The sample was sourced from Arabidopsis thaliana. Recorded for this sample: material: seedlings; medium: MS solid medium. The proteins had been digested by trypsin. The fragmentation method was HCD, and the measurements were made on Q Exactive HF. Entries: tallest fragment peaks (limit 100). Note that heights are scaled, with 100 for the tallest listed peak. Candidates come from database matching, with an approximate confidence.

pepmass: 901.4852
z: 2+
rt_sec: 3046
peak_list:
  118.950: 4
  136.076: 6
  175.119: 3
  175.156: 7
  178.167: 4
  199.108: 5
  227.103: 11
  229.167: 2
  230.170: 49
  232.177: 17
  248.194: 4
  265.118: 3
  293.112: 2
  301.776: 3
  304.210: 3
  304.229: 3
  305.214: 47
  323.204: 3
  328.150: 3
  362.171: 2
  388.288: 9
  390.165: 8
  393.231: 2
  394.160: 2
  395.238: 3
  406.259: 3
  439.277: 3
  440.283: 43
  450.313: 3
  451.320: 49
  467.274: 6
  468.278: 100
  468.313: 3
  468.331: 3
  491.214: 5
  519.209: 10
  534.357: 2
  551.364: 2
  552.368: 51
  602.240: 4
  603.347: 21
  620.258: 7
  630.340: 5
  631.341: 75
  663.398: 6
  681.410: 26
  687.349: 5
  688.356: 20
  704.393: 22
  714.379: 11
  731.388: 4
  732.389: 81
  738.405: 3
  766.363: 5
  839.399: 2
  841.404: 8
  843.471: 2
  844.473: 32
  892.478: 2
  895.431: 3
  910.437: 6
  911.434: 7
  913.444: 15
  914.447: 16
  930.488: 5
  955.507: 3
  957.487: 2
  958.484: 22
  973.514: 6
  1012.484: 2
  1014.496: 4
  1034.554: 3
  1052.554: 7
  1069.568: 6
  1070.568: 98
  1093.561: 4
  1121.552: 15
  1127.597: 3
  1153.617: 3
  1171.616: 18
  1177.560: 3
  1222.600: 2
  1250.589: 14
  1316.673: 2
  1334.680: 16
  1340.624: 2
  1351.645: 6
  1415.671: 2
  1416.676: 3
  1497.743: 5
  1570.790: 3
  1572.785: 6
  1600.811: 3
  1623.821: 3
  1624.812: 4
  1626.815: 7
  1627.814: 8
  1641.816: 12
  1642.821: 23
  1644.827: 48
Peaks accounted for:
451.320: y1 +K(tmtpro)
552.368: y2 +T
681.410: y3 +E
844.473: y4 +Y
973.514: y5 +E
1070.568: y6 +P
1171.616: y7 +T
1334.680: y8 +Y
468.278: b1 +(tmtpro)-Y
631.341: b2 +Y
732.389: b3 +T
958.484: b5 +PE
1121.552: b6 +Y
1250.589: b7 +E
1351.645: b8 +T
534.357: y2-H2O
663.398: y3-H2O
955.507: y5-H2O
1052.554: y6-H2O
1316.673: y8-H2O
714.379: b3-H2O
440.283: a1
603.347: a2
704.393: a3
930.488: a5
1222.600: a7
892.478: precursor-H2O++
199.108: int TP
227.103: int PE
265.118: int YT
293.112: int EY
328.150: int TPE
362.171: int YTP
390.165: int PEY
394.160: int YET
491.214: int YTPE
519.209: int PEYE
620.258: int PEYET
136.076: immonium Y
305.214: intact tag
Best candidate: (tmtpro)-YYTPEYETK(tmtpro), firm, 99%
Molecular formula: C72[13C]14H126N12[15N]4O25
Error: +7.1 ppm
Intensity explained: 68%
Backbone bonds with an ion: 8 of 8
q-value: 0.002
Observed mass: 1800.956 Da
Specificity: one end was not made by the enzyme